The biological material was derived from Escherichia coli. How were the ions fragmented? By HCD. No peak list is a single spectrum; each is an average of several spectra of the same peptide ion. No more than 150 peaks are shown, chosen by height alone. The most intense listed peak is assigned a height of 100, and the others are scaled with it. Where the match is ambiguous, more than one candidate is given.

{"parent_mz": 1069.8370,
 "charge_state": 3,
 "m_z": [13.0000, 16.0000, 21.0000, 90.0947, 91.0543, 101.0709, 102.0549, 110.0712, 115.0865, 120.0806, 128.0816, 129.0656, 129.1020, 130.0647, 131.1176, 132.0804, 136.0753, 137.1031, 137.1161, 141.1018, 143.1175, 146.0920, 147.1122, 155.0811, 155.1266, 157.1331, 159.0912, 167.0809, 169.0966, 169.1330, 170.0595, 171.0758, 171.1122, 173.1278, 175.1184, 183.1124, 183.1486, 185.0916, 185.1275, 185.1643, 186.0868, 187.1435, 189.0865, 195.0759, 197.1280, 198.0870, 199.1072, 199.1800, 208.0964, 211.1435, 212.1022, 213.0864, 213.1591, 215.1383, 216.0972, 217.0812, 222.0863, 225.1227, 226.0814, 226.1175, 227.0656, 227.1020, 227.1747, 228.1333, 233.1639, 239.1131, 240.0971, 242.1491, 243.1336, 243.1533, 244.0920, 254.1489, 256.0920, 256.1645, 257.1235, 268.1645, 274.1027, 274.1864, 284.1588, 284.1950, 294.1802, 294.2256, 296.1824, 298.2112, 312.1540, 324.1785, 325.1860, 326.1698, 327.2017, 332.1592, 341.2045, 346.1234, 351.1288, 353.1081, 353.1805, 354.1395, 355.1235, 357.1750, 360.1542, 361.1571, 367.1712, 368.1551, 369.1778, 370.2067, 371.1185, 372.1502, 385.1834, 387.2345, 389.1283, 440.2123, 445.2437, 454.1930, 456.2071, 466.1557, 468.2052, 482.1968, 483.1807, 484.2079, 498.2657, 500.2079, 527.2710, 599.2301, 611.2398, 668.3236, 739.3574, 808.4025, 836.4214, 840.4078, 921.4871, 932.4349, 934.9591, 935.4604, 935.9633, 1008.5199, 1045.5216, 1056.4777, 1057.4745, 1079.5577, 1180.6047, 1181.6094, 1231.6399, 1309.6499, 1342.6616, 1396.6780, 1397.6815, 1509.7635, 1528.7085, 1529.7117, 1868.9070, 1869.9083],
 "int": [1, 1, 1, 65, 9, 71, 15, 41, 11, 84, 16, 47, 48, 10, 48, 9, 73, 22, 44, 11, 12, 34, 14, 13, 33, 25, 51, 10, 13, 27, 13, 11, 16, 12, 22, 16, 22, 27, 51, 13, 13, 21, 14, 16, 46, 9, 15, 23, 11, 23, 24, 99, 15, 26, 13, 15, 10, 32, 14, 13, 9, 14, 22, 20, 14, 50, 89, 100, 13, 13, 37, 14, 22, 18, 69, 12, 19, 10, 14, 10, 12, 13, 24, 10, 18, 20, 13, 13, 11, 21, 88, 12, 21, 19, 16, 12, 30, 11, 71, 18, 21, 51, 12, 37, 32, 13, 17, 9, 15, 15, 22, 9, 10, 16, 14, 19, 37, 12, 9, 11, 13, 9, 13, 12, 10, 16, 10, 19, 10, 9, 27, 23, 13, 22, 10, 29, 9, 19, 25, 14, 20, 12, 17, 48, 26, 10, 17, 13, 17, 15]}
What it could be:
- IQQQQDIDN(+0.98)GTLPDFISETASIR(+0.98)DADWK(+0.98), very low, 35%
- IQQQ(+0.98)QDIDNGTLPDFISETASIR(+0.98)DADWK(+0.98), very low, 5%
- IQQQQ(+0.98)DIDNGTLPDFISETASIR(+0.98)DADWK(+0.98), very low, 5%
- something unlisted, low, 55%
Too few site-determining ions to place the modification firmly.
Peak identities (first sequence): imm Q at 101.0709; imm E at 102.0549; imm F at 120.0806; imm W at 159.0912; y3-H2O++ at 216.0972; b2-NH3 at 225.1227; b2 at 242.1491; b2 isotope at 243.1533; b3-NH3 at 353.1805; b3 at 370.2067; b4 at 498.2657; b7-H2O at 836.4214; y9-H2O at 1045.5216